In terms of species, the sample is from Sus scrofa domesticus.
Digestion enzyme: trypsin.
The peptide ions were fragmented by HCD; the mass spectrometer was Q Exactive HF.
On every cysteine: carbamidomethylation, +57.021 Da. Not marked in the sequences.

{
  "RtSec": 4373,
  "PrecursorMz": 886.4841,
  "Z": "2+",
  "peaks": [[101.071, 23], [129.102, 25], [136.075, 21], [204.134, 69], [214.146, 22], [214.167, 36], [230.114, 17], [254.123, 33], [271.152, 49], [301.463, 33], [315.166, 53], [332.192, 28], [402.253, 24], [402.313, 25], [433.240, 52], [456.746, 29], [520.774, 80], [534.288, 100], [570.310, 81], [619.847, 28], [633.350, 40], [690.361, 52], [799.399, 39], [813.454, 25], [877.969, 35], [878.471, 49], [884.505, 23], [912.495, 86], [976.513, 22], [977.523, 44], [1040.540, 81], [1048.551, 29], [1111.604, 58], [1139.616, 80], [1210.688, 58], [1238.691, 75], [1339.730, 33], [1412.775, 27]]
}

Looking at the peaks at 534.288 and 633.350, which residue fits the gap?
The residue mass of valine (V) is 99.068, which matches the gap of 99.062.

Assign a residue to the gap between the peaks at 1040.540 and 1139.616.
Difference 99.076, in line with valine (V) (residue mass 99.068).

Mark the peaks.
204.13 y2 +GK | 332.19 y3 +Q | 433.24 y4 +T | 534.29 y5 +T | 633.35 y6 +V | 271.15 b2 +NR | 799.40 b8 | 912.50 b9 +I | 456.75 b9^2+ | 1040.54 b10 +Q | 520.77 b10^2+ | 1139.62 b11 +V | 570.31 b11^2+ | 1238.69 b12 +V | 619.85 b12^2+ | 1339.73 b13 +T | 129.10 y1-H2O | 315.17 y3-NH3 | 254.12 b2-NH3 | 1210.69 a12 | 877.97 precursor-NH3^2+ | 230.11 int TQ | 101.07 imm Q | 878.47 precursor-NH3^2+ isotope

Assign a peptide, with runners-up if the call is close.
#1 NRPSSGSLIQVVTTQGK 99%

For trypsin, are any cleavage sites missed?
No missed cleavages.

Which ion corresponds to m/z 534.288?
m/z 534.288 corresponds to y5, i.e. the last 5 residues (TTQGK), charge 1+.

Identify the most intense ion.
That peak, m/z 534.288, is y5: the last 5 residues (TTQGK), charge 1+.

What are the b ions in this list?
b2, b8, b9, b10, b11, b12 and b13.